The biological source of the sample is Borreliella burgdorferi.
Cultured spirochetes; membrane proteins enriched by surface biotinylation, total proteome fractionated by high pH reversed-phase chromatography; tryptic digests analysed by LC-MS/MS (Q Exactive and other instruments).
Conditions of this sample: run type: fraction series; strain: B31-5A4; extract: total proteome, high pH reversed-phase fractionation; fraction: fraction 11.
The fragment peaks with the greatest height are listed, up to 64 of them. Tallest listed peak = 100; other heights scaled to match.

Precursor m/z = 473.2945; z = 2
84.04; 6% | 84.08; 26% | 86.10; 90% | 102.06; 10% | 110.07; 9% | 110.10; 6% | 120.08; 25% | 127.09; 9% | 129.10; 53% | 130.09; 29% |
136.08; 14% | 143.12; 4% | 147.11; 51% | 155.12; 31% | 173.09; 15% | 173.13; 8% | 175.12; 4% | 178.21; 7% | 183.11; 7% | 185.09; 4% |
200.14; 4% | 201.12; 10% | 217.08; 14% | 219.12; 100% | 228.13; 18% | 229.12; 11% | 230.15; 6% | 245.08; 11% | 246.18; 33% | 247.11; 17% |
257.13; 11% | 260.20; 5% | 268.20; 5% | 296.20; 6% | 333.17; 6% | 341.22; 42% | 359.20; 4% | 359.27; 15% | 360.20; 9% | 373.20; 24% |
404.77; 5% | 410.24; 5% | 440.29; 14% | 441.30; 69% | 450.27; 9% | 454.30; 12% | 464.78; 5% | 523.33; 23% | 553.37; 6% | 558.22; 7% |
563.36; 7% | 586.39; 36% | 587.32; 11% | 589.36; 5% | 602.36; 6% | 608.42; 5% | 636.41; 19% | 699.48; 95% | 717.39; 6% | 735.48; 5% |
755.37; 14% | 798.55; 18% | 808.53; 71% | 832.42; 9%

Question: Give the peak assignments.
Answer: 147.11 y1; 246.18 y2; 359.27 y3; 586.39 y5; 699.48 y6; 798.55 y7; 247.11 b2; 360.20 b3; 587.32 b5; 129.10 y1-H2O; 130.09 y1-NH3; 183.11 b2-CH4SO; 296.20 b3-CH4SO; 410.24 b4-CH4SO; 523.33 b5-CH4SO; 636.41 b6-CH4SO; 735.48 b7-CH4SO; 219.12 a2; 441.30 p-CH4SO++; 464.78 p-NH3++; 200.14 internal IN-CO; 228.13 internal IN; 341.22 internal INL; 440.29 internal VINL; 454.30 internal INLL; 84.08 immonium K-NH3; 86.10 immonium L/I

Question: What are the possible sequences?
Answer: M(ox)VINLLVK
Posterior probability: 99%

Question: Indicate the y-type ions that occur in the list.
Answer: y1, y2, y3, y5, y6 and y7.